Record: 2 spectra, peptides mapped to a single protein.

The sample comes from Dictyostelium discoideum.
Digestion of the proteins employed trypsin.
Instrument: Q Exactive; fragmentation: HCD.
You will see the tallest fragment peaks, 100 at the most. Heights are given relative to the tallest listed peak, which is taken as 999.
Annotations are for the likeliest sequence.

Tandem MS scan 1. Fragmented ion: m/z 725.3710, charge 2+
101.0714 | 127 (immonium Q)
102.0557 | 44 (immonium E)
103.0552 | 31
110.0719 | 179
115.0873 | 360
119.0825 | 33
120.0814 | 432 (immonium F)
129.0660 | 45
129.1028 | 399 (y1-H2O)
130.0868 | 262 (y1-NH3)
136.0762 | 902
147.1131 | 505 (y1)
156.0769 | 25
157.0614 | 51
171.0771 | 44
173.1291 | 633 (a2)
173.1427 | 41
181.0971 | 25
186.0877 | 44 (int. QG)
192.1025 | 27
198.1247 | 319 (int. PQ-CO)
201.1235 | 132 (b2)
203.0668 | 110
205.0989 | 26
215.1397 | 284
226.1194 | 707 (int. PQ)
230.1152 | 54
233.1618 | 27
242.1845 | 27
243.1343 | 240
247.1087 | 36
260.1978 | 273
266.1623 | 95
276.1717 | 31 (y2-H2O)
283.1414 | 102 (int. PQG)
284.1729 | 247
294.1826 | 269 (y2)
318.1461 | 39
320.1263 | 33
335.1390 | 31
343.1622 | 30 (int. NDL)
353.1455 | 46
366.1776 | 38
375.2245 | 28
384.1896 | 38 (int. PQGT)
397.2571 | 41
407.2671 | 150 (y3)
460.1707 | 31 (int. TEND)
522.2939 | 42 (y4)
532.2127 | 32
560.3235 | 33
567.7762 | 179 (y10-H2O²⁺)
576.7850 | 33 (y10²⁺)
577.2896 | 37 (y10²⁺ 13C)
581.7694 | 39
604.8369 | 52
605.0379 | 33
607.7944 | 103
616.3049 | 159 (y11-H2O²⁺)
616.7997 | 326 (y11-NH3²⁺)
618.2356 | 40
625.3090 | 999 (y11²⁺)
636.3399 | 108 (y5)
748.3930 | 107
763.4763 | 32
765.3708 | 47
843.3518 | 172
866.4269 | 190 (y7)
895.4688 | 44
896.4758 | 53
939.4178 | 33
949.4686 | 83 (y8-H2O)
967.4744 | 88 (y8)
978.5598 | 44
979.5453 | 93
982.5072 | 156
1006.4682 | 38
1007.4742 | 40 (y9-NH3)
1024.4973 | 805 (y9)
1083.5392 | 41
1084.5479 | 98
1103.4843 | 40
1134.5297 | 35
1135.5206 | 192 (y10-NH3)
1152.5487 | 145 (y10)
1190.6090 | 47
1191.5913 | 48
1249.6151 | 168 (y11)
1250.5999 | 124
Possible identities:
1. SIPQGTTENDLFK	99%

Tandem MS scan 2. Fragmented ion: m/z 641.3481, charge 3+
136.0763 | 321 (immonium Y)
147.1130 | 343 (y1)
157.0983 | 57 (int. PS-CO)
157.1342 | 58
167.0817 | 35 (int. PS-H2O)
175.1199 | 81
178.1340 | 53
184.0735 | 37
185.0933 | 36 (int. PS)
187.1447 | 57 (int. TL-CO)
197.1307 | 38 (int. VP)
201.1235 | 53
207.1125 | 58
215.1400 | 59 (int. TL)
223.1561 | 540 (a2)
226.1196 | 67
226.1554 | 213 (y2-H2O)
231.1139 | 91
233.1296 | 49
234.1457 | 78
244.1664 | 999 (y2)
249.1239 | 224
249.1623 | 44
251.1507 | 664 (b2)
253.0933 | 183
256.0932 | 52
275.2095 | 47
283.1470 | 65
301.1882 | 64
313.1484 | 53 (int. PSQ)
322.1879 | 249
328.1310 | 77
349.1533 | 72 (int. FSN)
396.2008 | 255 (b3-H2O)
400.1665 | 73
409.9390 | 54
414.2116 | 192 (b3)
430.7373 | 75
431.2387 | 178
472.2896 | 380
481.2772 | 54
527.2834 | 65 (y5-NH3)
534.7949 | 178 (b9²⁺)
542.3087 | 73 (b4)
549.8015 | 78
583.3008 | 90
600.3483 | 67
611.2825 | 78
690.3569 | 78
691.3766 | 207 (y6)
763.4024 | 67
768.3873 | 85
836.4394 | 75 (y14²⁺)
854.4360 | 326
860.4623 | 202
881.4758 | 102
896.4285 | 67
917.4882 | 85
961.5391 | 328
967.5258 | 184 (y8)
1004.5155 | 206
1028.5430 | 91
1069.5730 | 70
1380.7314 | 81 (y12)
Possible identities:
1. HLYKPSQTLYFSNVPK	98%

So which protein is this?
RRM domain-containing protein (DDB_G0275365, Q553T2).

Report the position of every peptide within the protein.
SIPQGTTENDLFK (22-34), HLYKPSQTLYFSNVPK (481-496).

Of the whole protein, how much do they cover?
4% of the sequence (29 out of 695 residues).